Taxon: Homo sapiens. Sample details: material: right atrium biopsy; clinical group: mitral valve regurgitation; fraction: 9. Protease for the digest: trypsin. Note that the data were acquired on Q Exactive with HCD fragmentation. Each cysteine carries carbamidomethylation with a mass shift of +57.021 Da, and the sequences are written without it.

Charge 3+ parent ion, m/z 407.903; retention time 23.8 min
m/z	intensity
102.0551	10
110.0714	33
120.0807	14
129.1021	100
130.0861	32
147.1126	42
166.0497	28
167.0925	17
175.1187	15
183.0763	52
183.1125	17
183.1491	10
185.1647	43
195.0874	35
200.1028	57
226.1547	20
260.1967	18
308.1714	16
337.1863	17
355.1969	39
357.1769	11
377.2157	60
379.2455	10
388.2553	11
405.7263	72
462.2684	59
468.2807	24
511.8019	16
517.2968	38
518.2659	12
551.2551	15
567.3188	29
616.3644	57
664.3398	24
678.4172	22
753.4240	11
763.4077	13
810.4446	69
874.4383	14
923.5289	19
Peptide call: AQVLGHVEQLK [99%]
PTMs: none
Elemental formula: C54H92N16O16
Calculated mass: 1220.6877 Da
Intensity explained: 72%
Cleavages seen: 9 of 10
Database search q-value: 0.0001
Source protein: Pleckstrin homology-like domain family B member 1 (PHLDB1, Q86UU1)
Protein positions: 721-731
Species: Homo sapiens
Measured neutral mass: 1220.687 Da
Stretches of unproven order: A1-Q2
Fragment matches: 102.0551 Imm-E | 110.0714 Imm-H | 129.1021 y(1)-H2O | 130.0861 y(1)-NH3 | 147.1126 y(1) | 167.0925 int. GH-CO | 183.0763 b(2)-NH3 | 195.0874 int. GH | 200.1028 b(2) | 260.1967 y(2) | 308.1714 int. LGH | 357.1769 int. VEQ | 377.2157 y(6)^2+ | 388.2553 y(3) | 405.7263 y(7)^2+ | 462.2684 y(8)^2+ | 511.8019 y(9)^2+ | 517.2968 y(4) | 567.3188 y(10)-NH3^2+ | 616.3644 y(5) | 753.4240 y(6) | 810.4446 y(7) | 923.5289 y(8)